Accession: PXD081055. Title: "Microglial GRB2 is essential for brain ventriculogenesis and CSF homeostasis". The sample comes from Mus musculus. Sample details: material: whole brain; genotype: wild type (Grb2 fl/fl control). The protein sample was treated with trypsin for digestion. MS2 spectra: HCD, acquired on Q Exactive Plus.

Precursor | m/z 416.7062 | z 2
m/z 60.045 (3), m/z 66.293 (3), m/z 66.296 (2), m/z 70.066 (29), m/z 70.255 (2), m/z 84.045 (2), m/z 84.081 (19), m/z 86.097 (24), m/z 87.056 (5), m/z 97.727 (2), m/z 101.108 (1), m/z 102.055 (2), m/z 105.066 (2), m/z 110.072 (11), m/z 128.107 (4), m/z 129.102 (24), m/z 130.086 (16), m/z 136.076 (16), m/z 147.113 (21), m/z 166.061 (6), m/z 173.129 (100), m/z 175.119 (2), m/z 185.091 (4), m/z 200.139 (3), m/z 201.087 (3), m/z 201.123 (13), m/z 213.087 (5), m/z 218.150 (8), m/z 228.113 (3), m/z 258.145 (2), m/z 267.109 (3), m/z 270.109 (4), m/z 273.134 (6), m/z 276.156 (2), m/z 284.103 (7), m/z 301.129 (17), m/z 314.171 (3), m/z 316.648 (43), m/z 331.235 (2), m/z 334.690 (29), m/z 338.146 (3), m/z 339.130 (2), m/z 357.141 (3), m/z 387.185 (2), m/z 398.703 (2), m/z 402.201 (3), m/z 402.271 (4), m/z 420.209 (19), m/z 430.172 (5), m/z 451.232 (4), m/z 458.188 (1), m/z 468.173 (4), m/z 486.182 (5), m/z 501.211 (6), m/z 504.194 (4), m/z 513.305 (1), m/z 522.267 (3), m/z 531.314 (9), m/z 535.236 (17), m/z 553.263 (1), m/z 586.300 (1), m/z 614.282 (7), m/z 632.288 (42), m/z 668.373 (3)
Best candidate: SIPDGSEK [confident, 99%]
Mods: none | Molecular formula: C34H57N9O15 | Precursor mass error: +0.5 ppm | Explained intensity: 68% | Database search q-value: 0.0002 | Protein's organism: Mus musculus
Fragment ions:
a1	60.045
immonium P	70.066
immonium E-H2O	84.045
immonium K-NH3	84.081
immonium L/I	86.097
immonium K	101.108
immonium E	102.055
y1-H2O	129.102
y1-NH3	130.086
y1	147.113
a2	173.129
int PD-CO	185.091
b2	201.123
int PD	213.087
y2-H2O	258.145
int PDG	270.109
y2	276.156
y6++	316.648
int PDGS	357.141
y4-H2O	402.201
y4	420.209
int PDGSE	486.182
y5	535.236
y6-H2O	614.282
y6	632.288